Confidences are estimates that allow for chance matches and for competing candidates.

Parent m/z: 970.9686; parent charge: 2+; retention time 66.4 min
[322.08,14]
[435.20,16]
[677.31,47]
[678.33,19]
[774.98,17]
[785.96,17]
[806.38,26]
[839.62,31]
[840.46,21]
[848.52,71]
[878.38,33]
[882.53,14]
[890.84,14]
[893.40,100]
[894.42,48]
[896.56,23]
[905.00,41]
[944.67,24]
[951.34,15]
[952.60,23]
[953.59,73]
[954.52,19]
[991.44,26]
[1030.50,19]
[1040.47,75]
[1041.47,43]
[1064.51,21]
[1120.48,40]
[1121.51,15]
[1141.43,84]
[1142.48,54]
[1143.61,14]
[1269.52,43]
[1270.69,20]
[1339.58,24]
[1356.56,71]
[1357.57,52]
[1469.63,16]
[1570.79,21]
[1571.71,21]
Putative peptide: LNDELSQTFSENQIFR
Probability correct: 99%
Calculated mass: 1939.9276 Da; Bonds covered: 10 of 15; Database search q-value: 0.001; Precursor neutral mass: 1939.923 Da; Residues the ladder does not order: L1-E4, N12-Q13, F15-R16
Fragment matches:
[322.08,14] [y2]
[435.20,16] [y3]
[677.31,47] [y5]
[678.33,19] [y5 isotope]
[774.98,17] [n/a]
[785.96,17] [n/a]
[806.38,26] [y6]
[839.62,31] [n/a]
[840.46,21] [n/a]
[848.52,71] [y14-H2O++]
[878.38,33] [n/a]
[882.53,14] [n/a]
[890.84,14] [n/a]
[893.40,100] [y7]
[894.42,48] [y7 isotope]
[896.56,23] [n/a]
[905.00,41] [n/a]
[944.67,24] [n/a]
[951.34,15] [n/a]
[952.60,23] [n/a]
[953.59,73] [n/a]
[954.52,19] [n/a]
[991.44,26] [n/a]
[1030.50,19] [b9-H2O]
[1040.47,75] [y8]
[1041.47,43] [y8 isotope]
[1064.51,21] [n/a]
[1120.48,40] [n/a]
[1121.51,15] [n/a]
[1141.43,84] [y9]
[1142.48,54] [y9 isotope]
[1143.61,14] [n/a]
[1269.52,43] [y10]
[1270.69,20] [y10 isotope]
[1339.58,24] [y11-NH3]
[1356.56,71] [y11]
[1357.57,52] [y11 isotope]
[1469.63,16] [y12]
[1570.79,21] [n/a]
[1571.71,21] [n/a]

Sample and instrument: Protease: trypsin. Spectra were acquired by CID fragmentation; the instrument was LTQ Orbitrap Velos. Low-resolution MS/MS; allow 0.5 m/z on fragment masses.